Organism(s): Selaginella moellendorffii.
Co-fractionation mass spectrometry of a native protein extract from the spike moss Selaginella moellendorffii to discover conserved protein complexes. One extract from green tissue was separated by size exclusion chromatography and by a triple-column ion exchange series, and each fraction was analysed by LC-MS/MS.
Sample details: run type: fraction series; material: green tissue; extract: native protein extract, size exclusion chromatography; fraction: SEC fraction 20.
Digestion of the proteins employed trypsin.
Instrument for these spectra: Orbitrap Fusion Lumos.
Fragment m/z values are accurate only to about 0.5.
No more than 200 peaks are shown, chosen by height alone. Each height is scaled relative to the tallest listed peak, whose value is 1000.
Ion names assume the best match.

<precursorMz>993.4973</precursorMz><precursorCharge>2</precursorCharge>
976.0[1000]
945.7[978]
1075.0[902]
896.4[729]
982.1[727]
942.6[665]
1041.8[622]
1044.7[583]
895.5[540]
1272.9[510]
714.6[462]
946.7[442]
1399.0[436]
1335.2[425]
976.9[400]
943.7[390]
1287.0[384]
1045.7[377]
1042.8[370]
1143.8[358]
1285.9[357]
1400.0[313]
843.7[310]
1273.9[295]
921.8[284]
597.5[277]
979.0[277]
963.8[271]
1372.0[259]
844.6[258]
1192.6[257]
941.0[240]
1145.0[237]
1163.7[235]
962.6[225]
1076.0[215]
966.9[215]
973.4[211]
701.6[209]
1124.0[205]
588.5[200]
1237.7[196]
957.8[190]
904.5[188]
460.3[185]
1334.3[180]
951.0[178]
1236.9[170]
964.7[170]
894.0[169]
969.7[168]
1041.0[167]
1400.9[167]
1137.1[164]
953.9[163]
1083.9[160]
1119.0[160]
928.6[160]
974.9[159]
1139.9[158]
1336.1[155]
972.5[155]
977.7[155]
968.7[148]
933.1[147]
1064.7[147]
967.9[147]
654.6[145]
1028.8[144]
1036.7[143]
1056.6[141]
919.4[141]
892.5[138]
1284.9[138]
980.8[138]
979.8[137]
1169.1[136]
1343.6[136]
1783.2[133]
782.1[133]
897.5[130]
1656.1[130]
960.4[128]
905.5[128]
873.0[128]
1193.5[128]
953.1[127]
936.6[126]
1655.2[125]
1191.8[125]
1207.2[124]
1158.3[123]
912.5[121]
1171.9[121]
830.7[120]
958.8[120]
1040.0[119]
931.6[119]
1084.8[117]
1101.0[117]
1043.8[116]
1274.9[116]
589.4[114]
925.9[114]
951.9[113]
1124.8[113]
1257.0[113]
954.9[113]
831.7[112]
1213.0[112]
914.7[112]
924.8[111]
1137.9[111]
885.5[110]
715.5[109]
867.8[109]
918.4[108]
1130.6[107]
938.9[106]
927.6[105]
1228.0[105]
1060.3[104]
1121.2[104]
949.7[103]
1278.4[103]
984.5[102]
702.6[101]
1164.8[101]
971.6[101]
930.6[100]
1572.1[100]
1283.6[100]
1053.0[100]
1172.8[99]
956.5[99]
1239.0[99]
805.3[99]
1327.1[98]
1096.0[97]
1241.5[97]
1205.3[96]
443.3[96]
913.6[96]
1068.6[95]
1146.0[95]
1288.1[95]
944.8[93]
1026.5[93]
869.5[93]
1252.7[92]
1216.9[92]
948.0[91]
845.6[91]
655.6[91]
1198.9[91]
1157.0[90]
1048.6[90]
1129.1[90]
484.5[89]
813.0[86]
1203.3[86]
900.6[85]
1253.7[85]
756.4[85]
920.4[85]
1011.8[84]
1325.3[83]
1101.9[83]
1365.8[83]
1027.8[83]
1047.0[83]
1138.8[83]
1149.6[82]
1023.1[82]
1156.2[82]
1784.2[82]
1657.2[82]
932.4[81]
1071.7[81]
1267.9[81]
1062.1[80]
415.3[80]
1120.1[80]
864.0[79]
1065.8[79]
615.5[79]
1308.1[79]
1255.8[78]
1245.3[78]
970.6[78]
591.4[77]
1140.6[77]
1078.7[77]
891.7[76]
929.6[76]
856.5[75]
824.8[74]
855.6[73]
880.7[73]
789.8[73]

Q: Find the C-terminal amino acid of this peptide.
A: Lysine, symbol K.

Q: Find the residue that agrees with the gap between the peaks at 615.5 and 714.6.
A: The separation is 99.1, consistent with valine (V) at residue mass 99.1.

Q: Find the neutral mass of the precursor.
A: Neutral mass = 2 × (m/z − 1.00728) = 1984.980 Da.

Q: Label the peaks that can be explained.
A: y5 = 588.5, y6 +L = 701.6, y7 +E = 830.7, y8 +D = 945.7, y9 +V = 1044.7, y10 +V = 1143.8, y11 +E = 1272.9, y12 +V = 1372.0, y14 +SL = 1572.1, b4 = 415.3, b6 +SL = 615.5, b7 +V = 714.6, b8 +E = 843.7, b9 +V = 942.6, b10 +V = 1041.8, b12 +DE = 1285.9, b13 +L = 1399.0, y11-NH3 = 1255.8, b5-H2O = 484.5, b6-H2O = 597.5, y6 13C = 702.6, b7 13C = 715.5, b9 13C = 943.7, y8 13C = 946.7, b10 13C = 1042.8, y9 13C = 1045.7, y10 13C = 1145.0, y11 13C = 1273.9, b13 13C = 1400.0

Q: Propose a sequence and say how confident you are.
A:
- (pyro)-QTMASLVEVVDELQQQGK (prob. 99%)

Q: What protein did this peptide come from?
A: protein-disulfide reductase (SELMODRAFT_440252, D8RAI0), residues 46 to 63.